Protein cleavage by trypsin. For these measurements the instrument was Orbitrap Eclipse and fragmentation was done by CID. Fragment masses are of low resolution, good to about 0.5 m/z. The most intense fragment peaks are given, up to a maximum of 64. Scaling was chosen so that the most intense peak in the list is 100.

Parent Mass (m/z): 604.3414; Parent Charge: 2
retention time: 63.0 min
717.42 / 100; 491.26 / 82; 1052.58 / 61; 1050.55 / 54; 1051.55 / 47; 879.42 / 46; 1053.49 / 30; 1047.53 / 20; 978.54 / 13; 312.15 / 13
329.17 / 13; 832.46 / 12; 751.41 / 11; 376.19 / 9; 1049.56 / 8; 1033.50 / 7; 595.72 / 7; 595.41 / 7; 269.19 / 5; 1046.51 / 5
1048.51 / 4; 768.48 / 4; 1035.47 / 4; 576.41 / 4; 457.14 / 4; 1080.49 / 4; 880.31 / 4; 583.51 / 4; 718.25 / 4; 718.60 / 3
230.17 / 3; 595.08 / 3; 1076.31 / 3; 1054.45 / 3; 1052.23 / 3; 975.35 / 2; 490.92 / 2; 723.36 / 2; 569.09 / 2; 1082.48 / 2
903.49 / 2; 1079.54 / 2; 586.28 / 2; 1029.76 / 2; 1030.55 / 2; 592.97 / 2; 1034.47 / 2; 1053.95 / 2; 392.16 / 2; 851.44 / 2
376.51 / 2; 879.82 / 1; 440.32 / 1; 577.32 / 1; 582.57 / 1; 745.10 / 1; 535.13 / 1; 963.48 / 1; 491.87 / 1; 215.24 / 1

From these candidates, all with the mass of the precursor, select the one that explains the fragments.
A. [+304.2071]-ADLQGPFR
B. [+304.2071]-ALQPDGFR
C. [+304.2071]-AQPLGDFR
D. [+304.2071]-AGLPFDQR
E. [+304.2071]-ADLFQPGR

The peptide is [+304.2071]-ADLFQPGR (E). Matching the b and y ions to the spectrum gives 5 for A, 3 for B, 3 for C, 3 for D and 9 for E.

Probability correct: 99%
Annotation:
329.17 y3
457.14 y4
717.42 y6
832.46 y7
376.19 b1
491.26 b2
751.41 b4
879.42 b5
1033.50 b7
312.15 y3-NH3
576.41 a3
723.36 a4
595.41 parent-H2O^2
718.25 y6 M+1
1034.47 b7 M+1